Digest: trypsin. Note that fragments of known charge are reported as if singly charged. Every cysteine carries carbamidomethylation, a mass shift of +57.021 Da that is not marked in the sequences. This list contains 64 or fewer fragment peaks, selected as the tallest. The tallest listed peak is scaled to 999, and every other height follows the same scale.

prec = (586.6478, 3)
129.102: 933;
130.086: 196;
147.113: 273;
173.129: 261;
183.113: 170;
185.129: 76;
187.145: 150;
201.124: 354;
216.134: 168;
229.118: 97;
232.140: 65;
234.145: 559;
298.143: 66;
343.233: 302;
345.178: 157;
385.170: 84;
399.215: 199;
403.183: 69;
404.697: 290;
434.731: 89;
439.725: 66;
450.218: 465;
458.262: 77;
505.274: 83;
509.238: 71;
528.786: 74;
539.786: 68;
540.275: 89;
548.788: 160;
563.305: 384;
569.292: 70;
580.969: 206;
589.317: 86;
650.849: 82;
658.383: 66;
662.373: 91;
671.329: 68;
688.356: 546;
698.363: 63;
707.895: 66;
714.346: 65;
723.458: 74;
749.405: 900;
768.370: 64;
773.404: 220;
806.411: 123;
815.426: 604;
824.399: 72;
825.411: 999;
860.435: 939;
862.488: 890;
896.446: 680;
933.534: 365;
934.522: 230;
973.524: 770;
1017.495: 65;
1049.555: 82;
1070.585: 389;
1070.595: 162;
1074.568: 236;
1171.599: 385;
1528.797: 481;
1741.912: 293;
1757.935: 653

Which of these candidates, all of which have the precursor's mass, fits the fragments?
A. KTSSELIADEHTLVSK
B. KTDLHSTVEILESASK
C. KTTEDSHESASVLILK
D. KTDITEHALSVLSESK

Selected: D, KTDITEHALSVLSESK.

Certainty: confident
Explained peaks: y1-H2O+ (129.102) | y1-NH3+ (130.086) | y1+ (147.113) | internal LS-CO (173.129) | internal LS-H2O (183.113) | internal AL (185.129) | internal LS (201.124) | y2-H2O+ (216.134) | internal DI (229.118) | y2+ (234.145) | b3+ (345.178) | b7-NH3++ (404.697) | b8-H2O++ (439.725) | y4+ (450.218) | b4+ (458.262) | b9++ (505.274) | b10-H2O++ (539.786) | b10-NH3++ (540.275) | b10++ (548.788) | y5+ (563.305) | precursor-NH3+++ (580.969) | b11-H2O++ (589.317) | y12++ (650.849) | y6+ (662.373) | b6-NH3+ (671.329) | b6+ (688.356) | y7+ (749.405) | b15++ (806.411) | y15++ (815.426) | b7+ (825.411) | y8+ (862.488) | b8+ (896.446) | y9+ (933.534) | y10+ (1070.585) | y14+ (1528.797) | precursor+ (1757.935)